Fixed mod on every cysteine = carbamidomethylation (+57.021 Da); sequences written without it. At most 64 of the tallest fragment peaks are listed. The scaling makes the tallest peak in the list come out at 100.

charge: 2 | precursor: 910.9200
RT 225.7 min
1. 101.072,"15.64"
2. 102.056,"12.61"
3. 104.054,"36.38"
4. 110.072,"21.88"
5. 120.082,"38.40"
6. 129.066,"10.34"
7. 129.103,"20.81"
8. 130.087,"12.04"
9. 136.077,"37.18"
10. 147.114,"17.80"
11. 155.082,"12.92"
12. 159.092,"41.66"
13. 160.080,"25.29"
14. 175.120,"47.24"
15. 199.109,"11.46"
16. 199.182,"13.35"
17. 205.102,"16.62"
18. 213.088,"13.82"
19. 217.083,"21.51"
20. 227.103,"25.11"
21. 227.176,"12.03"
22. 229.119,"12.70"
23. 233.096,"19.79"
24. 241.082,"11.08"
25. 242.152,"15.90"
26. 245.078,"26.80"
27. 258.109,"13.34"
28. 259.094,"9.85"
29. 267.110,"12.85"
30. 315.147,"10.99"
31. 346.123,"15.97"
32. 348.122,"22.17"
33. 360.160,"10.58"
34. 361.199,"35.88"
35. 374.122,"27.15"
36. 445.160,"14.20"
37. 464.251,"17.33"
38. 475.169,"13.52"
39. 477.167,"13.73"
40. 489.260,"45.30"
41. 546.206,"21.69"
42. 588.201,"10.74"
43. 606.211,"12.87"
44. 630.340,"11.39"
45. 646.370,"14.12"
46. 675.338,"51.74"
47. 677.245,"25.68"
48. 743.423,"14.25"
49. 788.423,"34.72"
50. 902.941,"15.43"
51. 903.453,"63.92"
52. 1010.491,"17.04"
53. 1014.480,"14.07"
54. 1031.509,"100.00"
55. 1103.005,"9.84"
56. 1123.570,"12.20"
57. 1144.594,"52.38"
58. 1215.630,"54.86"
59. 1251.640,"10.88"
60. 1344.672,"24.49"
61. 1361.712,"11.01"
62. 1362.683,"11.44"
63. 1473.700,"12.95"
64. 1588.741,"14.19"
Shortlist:
1) MTDQ(+0.98)EAIQDLWQWR [99%]
Chemical formula: C80H117N21O26S | Theoretical neutral mass: 1819.8199 Da | Explained intensity: 66% | Taxon: Homo sapiens
Peaks accounted for: 101.072 immonium Q, 102.056 immonium E, 104.054 immonium M, 159.092 immonium W, 175.120 y1+, 205.102 a2+, 217.083 int. TD, 229.119 int. DL, 233.096 b2+, 241.082 int. Q(+0.98)E-H2O, 242.152 int. IQ, 245.078 int. DQ(+0.98), 259.094 int. Q(+0.98)E, 315.147 int. WQ, 346.123 int. TDQ(+0.98), 348.122 b3+, 361.199 y2+, 374.122 int. DQ(+0.98)E, 445.160 int. DQ(+0.98)EA, 475.169 int. TDQ(+0.98)E, 477.167 b4+, 489.260 y3+, 588.201 b5-H2O+, 606.211 b5+, 675.338 y4+, 677.245 b6+, 788.423 y5+, 903.453 y6+, 1014.480 y7-NH3+, 1031.509 y7+, 1144.594 y8+, 1215.630 y9+, 1344.672 y10+, 1588.741 y12+

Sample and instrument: Sample organism: Homo sapiens. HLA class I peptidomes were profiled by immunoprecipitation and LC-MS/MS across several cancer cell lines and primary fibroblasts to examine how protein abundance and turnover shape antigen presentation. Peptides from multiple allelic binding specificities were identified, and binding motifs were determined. Sample details: material: cells; extract: HLA class I bound peptides (immunoprecipitation); fraction: SCX fraction 2. The experiment used HCD for fragmentation.